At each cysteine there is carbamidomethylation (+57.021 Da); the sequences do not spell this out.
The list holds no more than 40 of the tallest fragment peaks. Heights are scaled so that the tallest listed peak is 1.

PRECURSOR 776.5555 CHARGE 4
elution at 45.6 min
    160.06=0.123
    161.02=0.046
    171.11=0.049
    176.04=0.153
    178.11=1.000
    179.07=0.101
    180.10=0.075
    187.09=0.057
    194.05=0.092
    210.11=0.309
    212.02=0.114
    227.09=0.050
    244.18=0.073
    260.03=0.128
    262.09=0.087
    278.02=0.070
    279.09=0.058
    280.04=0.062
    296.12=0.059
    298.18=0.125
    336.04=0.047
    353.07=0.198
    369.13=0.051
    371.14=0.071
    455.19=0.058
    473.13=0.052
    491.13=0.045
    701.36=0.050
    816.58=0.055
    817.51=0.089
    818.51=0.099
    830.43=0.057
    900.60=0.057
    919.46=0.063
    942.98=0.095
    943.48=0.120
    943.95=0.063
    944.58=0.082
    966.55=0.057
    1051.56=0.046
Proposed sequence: LTSGEWGCCPAPEAVCCSDHQHCCPK (confidence 0.60) or none of these (confidence 0.40)
Labelled peaks:
942.98: y15++
244.18: y2+
187.09: a2+
966.55: y7+
701.36: y5+
227.09: y2-NH3+
1051.56: b9+

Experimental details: Digest: trypsin. Fragmentation was carried out by HCD. The fragment scans are low resolution (about ±0.5 m/z).